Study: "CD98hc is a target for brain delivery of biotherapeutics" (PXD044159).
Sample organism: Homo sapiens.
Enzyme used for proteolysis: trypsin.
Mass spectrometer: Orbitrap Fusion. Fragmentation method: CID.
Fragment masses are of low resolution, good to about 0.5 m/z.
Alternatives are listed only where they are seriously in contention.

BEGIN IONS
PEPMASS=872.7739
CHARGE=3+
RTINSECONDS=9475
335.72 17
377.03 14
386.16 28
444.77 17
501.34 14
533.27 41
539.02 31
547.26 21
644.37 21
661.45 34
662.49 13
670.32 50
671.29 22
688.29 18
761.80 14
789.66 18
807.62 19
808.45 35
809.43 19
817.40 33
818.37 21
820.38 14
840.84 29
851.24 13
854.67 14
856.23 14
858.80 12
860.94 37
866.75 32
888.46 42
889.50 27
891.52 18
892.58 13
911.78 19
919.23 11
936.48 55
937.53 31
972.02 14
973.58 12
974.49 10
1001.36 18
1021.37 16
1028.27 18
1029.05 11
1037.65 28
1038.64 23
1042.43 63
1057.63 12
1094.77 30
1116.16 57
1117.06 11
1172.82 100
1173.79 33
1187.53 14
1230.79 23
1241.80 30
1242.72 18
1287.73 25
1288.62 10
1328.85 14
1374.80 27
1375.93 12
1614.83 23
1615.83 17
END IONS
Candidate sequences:
1) [TMT6plex]-FAVNFQTGFSGNDIAFHFNPR as its M+1 isotope (confidence 0.80)
2) [TMT6plex]-FAVDFQTGFSGNDIAFHFNPR (confidence 0.10)
Different peptides fit this precursor.
Observed mass: 2615.300 Da (M+1 peak)
Fragment ions (first sequence): 335.72 y5²⁺, 386.16 y3, 444.77 y7²⁺, 501.34 y8²⁺, 533.27 y4, 547.26 b3, 644.37 y11²⁺ or b4-NH3, 661.45 b4, 662.49 b4 isotope, 670.32 y5, 671.29 y5 isotope, 688.29 y12²⁺, 761.80 y13²⁺, 808.45 b5, 809.43 b5 isotope, 817.40 y6, 818.37 y6 isotope, 840.84 y15²⁺, 866.75 prec-H2O³⁺, 888.46 y7, 889.50 y7 isotope, 936.48 b6, 937.53 b6 isotope, 973.58 b16²⁺, 1037.65 b7, 1038.64 b7 isotope, 1042.43 b17²⁺, 1172.82 b19²⁺, 1241.80 b9, 1242.72 b9 isotope, 1287.73 y11, 1288.62 y11 isotope, 1374.80 y12, 1375.93 y12 isotope, 1614.83 b13, 1615.83 b13 isotope